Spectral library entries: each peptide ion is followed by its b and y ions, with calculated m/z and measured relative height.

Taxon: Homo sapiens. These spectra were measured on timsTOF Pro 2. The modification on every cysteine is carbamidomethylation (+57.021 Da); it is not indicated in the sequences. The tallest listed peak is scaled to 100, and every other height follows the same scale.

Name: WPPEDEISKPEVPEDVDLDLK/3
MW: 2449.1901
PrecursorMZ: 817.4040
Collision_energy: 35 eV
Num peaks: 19
244.658 5 y4++
284.139 46 b2
488.308 56 y4
510.235 37 b4
522.266 41 y9++
625.262 34 b5
684.848 100 y12++
704.343 58 b12++
748.896 46 y13++
754.304 42 b6
817.391 60 b14++
817.430 5 y7
867.388 49 b7
874.904 49 b15++
970.989 41 y17++
1043.526 38 y9
1084.036 85 y19++
1096.007 29 b19++
1179.568 28 b10

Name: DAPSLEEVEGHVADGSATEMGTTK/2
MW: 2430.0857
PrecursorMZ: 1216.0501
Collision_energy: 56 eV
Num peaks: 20
284.124 99 b3
349.208 55 y3
371.156 56 b4
406.230 69 y4
484.240 85 b5
537.270 85 y5
613.283 100 b6
666.313 34 y6
742.325 93 b7
838.398 35 y8
841.394 34 b8
925.430 41 y9
970.436 59 b9
982.451 48 y10
1097.478 35 y11
1164.517 62 b11
1168.515 59 y12
1263.585 79 b12
1267.583 34 y13
1334.622 70 b13

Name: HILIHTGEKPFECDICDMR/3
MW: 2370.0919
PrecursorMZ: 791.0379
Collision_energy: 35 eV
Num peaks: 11
251.150 100 b2
364.234 4 b3
421.186 21 y3
809.328 13 y6
828.844 38 y13++
879.368 43 y14++
901.489 26 b8
1004.440 43 y16++
1033.477 51 b17++
1117.524 63 y18++
1342.522 36 y10